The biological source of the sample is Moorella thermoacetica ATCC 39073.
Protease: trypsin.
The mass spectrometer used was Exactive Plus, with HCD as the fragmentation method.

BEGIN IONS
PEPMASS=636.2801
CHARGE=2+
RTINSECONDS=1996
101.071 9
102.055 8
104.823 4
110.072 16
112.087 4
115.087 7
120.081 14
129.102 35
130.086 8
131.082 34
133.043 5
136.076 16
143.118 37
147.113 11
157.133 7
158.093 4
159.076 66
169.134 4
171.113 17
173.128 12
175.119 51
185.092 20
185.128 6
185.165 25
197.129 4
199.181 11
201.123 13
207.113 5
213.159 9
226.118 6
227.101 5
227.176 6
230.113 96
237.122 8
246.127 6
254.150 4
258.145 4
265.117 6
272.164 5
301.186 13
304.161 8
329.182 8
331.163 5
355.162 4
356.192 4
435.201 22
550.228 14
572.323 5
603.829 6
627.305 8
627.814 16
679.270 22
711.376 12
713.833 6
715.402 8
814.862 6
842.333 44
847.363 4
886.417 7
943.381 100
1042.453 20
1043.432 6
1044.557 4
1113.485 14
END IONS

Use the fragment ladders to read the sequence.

The neutral mass of the precursor (m/z 636.2801, 2+) is 1270.546 Da.

y ladder (C-terminus first), start = water + proton (19.018):
y1 175.119: +156.101 = R
y2 304.161: +129.042 = E
y3 435.201: +131.040 = M
y4 550.228: +115.027 = D
y5 679.270: +129.042 = E
y6 842.333: +163.063 = Y
y7 943.381: +101.048 = T
y8 1042.453: +99.072 = V
y9 1113.485: +71.032 = A
Step from the final y ion to the whole peptide (MH+): 158.07 = possibly A + S, or G + T

b series, N-terminal residue first, counted from a proton (1.007):
b2 159.076: +158.069 = possibly A + S, or G + T
b3 230.113: +71.037 = A
b4 329.182: +99.069 = V

The steps fix (158.069 Da)AVTYEDMER, where a mass stands for residues that they leave open.

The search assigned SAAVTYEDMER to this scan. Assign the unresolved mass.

The gap of 158.069 is SA, calculated 158.069.
Its calculated mass is 1270.550 Da, and the precursor gives 1270.546.

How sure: confident, 99%
Ions assigned: 102.055 -> imm. E; 112.087 -> imm. R-17; 131.082 -> a2; 136.076 -> imm. Y; 143.118 -> AV-28 internal; 158.093 -> y1-17; 159.076 -> b2; 171.113 -> AV internal; 173.128 -> VT-28 internal; 175.119 -> y1; 201.123 -> VT internal; 230.113 -> b3; 237.122 -> TY-28 internal; 265.117 -> TY internal; 301.186 -> a4; 304.161 -> y2; 329.182 -> b4; 435.201 -> y3; 550.228 -> y4; 679.270 -> y5; 842.333 -> y6; 943.381 -> y7; 1042.453 -> y8; 1113.485 -> y9